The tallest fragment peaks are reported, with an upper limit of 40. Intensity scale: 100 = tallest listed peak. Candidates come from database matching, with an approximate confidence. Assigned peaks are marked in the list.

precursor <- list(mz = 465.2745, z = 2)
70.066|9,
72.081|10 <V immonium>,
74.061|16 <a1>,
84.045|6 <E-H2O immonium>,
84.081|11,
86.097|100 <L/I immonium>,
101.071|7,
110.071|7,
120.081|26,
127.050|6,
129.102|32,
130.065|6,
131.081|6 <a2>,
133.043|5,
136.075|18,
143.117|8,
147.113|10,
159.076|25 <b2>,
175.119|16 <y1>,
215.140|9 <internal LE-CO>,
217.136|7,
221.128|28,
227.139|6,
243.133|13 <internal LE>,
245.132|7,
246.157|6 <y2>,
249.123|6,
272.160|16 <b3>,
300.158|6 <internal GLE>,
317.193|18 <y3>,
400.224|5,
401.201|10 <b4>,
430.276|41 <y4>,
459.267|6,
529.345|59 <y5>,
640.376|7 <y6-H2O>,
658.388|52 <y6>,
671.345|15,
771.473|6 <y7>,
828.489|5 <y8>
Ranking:
* TGLEVIAAR - 99%
Molecular formula: C40H72N12O13
Theoretical neutral mass: 928.5342 Da
Precursor mass error: +0.3 ppm
Intensity explained: 65%
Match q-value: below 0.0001
Order not fixed by the main ion series: none

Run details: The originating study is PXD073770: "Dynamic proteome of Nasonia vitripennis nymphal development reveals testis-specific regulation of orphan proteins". Sample: Nasonia vitripennis. Proteins were cut into peptides with trypsin. Instrument = Q Exactive HF.